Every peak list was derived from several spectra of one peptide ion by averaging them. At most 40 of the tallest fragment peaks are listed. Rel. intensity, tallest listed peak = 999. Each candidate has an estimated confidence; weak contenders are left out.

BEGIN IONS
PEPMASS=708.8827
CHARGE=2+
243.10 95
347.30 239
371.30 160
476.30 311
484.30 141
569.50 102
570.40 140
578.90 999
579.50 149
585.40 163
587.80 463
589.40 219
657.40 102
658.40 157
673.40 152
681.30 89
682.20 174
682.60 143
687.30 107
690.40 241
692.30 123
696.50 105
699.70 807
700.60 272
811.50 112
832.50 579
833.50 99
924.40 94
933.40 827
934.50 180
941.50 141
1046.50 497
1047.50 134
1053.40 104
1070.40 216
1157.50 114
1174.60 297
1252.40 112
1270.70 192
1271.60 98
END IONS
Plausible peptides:
#1 LEQLTNELESLK 0.99
Modified residues: none; Formula: C61H105N15O23; Matched intensity: 72%; Cleavages seen: 8 of 11; From protein: Nucleoporin nup211 (nup211, O74424); Organism: Schizosaccharomyces pombe; Residues whose order the peaks leave open: L1-E2, N6-E7, S10-L11
Peak identities: [(243.10, "b2"), (347.30, "y3"), (371.30, "b3"), (476.30, "y4"), (484.30, "b4"), (578.90, "y10-H2O++"), (585.40, "b5"), (587.80, "y10++"), (589.40, "y5"), (681.30, "b6-H2O"), (699.70, "precursor-H2O++"), (811.50, "b7-NH3"), (832.50, "y7"), (833.50, "y7 13C"), (933.40, "y8"), (934.50, "y8 13C"), (941.50, "b8"), (1046.50, "y9"), (1047.50, "y9 13C"), (1174.60, "y10"), (1270.70, "b11"), (1271.60, "b11 13C")]

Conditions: The sample was taken from Schizosaccharomyces pombe. The method of fragmentation was CID. Fragments were measured at unit resolution, so match them within 0.5 m/z.